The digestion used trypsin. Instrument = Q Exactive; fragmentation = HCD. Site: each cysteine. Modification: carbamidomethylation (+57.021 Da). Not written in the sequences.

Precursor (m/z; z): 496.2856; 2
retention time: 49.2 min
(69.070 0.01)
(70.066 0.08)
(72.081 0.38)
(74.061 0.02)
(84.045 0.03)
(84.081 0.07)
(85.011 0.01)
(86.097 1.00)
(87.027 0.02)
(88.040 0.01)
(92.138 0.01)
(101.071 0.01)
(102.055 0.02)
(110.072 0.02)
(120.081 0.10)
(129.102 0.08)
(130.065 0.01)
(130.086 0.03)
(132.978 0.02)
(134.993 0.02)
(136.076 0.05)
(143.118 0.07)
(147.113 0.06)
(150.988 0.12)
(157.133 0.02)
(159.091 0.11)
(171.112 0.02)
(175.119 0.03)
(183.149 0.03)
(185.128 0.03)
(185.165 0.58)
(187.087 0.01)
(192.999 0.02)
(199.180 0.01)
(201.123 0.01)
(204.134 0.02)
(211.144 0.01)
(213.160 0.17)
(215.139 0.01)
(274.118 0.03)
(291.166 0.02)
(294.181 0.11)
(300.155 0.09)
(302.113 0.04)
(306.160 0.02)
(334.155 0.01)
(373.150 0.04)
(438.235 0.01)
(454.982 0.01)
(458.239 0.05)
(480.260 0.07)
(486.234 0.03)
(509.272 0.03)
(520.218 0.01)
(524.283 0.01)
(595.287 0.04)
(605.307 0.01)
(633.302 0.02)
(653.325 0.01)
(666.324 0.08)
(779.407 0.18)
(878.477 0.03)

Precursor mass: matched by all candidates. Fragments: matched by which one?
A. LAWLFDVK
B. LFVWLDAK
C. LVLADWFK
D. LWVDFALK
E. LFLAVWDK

Select C (LVLADWFK). b and y ions that find a matching peak: 3 for A, 2 for B, 8 for C, 2 for D and 2 for E.

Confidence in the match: confident
Fragment ions:
86.10  immonium L/I
185.17  a2
72.08  immonium V
779.41  y6
213.16  b2
294.18  y2
159.09  immonium W
120.08  immonium F
300.16  int(LAD)
666.32  y5
129.10  y1-H2O
84.08  immonium K-NH3
480.26  y3
147.11  y1
595.29  y4
302.11  int(DW)
373.15  int(ADW)
274.12  int(DW-CO)
486.23  int(LADW)
185.13  int(LA)
130.09  y1-NH3
878.48  y7
157.13  int(LA-CO)
306.16  int(WF-CO)
334.16  int(WF)
520.22  int(ADWF)
88.04  immonium D